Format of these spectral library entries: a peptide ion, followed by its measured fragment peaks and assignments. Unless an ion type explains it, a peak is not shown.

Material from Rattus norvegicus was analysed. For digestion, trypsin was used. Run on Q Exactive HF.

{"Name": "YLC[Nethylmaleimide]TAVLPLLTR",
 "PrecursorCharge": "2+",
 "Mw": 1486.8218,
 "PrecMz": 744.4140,
 "mz_values": [136.076, 175.119, 211.145, 215.139, 249.159, 276.166, 277.154, 302.115, 312.100, 324.228, 330.112, 342.146, 383.138, 401.148, 500.216, 505.212, 582.363, 599.388, 712.471, 811.540, 882.578, 983.625, 1211.681],
 "intensity_values": [87, 20, 6, 5, 100, 5, 36, 11, 12, 5, 9, 5, 17, 17, 8, 7, 9, 82, 53, 61, 50, 46, 59],
 "ion": ["imm Y", "y1", "internal-LP", "internal-LT", "a2", "y2", "b2", "internal-C[Nethylmaleimide]T-CO", "internal-C[Nethylmaleimide]T-H2O", "internal-LPL", "internal-C[Nethylmaleimide]T", "internal-LC[Nethylmaleimide]", "internal-C[Nethylmaleimide]TA-H2O", "internal-C[Nethylmaleimide]TA", "internal-C[Nethylmaleimide]TAV", "b3", "y5-NH3", "y5", "y6", "y7", "y8", "y9", "y10"]}
Confidence in the match: 0.90

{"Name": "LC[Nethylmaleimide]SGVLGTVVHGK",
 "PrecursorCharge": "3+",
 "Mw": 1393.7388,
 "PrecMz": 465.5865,
 "mz_values": [110.071, 129.102, 147.112, 204.134, 244.129, 314.152, 341.192, 342.147, 355.106, 373.117, 440.261, 472.186, 539.331, 585.267, 679.386, 697.398, 810.482],
 "intensity_values": [40, 43, 21, 34, 55, 53, 100, 19, 19, 38, 51, 24, 26, 18, 24, 84, 49],
 "ion": ["imm H", "y1-H2O", "y1", "y2", "internal-SGV", "a2", "y3", "b2", "internal-C[Nethylmaleimide]SG-H2O", "internal-C[Nethylmaleimide]SG", "y4", "internal-C[Nethylmaleimide]SGV", "y5", "b5", "y7-H2O", "y7", "y8"]}
Confidence in the match: 0.99

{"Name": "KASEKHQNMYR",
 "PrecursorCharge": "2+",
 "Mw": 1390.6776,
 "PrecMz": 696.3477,
 "mz_values": [110.072, 175.119, 182.128, 200.138, 266.125, 287.170, 338.180, 398.202, 416.216, 424.694, 488.743, 544.315, 583.264, 596.780, 623.296, 632.300, 663.352, 687.343, 687.834, 711.323, 848.385, 976.477, 1105.520, 1192.559, 1263.593],
 "intensity_values": [15, 38, 9, 10, 9, 7, 9, 9, 15, 21, 11, 26, 22, 41, 7, 42, 17, 27, 47, 41, 100, 38, 12, 27, 20],
 "ion": ["imm H", "y1", "b2-H2O", "b2", "internal-HQ", "b3", "y2", "b4-H2O", "b4", "y6 2+", "y7 2+", "b5", "y4", "y9 2+", "y10-H2O 2+", "y10 2+", "b6-H2O", "prec-H2O 2+", "prec-NH3 2+", "y5", "y6", "y7", "y8", "y9", "y10"]}
Confidence in the match: 0.99

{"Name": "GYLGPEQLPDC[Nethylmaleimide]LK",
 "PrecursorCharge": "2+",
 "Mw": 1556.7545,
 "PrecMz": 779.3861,
 "mz_values": [127.086, 129.102, 130.086, 136.075, 147.113, 155.081, 193.097, 199.108, 221.092, 227.103, 284.123, 334.176, 355.159, 363.200, 391.197, 412.180, 441.143, 468.243, 488.253, 584.290, 612.799, 700.332, 813.417, 924.452, 941.477, 1052.501, 1070.518, 1167.570, 1224.588],
 "intensity_values": [10, 18, 6, 40, 13, 13, 54, 9, 51, 15, 10, 10, 18, 7, 6, 7, 13, 6, 16, 23, 5, 100, 31, 13, 13, 6, 14, 24, 43],
 "ion": ["internal-GP-CO", "y1-H2O", "y1-NH3", "imm Y", "y1", "internal-GP", "a2", "internal-PE-CO", "b2", "internal-PE", "internal-GPE", "b3", "internal-PEQ", "a4", "b4", "internal-GPEQ", "internal-PDC[Nethylmaleimide]", "internal-PEQL", "b5", "y9 2+", "y10 2+", "y5", "y6", "y7-NH3", "y7", "b10-H2O", "b10", "y9", "y10"]}
Confidence in the match: 0.99